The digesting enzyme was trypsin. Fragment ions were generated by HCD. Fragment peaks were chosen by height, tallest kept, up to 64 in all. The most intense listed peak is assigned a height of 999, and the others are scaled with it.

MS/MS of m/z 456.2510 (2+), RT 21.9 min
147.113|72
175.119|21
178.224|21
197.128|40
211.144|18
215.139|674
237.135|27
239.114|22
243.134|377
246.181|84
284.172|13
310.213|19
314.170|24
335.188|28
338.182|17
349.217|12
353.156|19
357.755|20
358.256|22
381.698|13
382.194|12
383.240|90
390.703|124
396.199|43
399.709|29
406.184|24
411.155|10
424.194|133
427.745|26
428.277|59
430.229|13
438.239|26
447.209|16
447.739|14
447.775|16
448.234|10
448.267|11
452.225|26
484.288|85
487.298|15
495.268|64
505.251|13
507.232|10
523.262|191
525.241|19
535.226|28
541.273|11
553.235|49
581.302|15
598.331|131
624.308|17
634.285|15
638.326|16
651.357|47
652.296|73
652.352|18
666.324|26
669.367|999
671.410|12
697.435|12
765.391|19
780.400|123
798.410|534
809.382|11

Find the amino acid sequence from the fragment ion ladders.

Precursor (2+) at m/z 456.2510: neutral mass 910.487 Da.

y ladder, starting at 19.018 for water plus a proton, read from the C-terminus:
y1 147.113: +128.095 = K
y2 246.181: +99.068 = V
y3 383.240: +137.059 = H
y4 484.288: +101.048 = T
y5 598.331: +114.043 = N
y6 669.367: +71.036 = A
y7 798.410: +129.043 = E
End of the y ladder to MH+: 113.08 = L/I

b series, read from the N-terminus, starting from a proton (1.007):
b2 243.134: +242.127 = a mass that would fit E + L/I, or K + N
b3 314.170: +71.036 = A
b? 666.324: +352.154 = an open gap
b? 765.391: +99.067 = V
Whole peptide (MH+, less water) minus the last b ion: 128.09 = K

Peptide: LEANTHVK | calculated mass: 910.487 Da. Note that the steps do not separate L from I.

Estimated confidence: 99%
Ion assignments:
669.367 y6+
215.139 a2+
798.410 y7+
243.134 b2+
424.194 internal ANTH
598.331 y5+
390.703 y7-H2O++
780.400 y7-H2O+
383.240 y3+
484.288 y4+
246.181 y2+
147.113 y1+
651.357 y6-H2O+
399.709 y7++
335.188 y6++
237.135 internal HV
666.324 b6+
452.225 internal NTHV
314.170 b3+
239.114 internal TH
353.156 internal NTH
765.391 b7+
338.182 internal THV
638.326 a6+
581.302 y5-NH3+
447.739 p-NH3++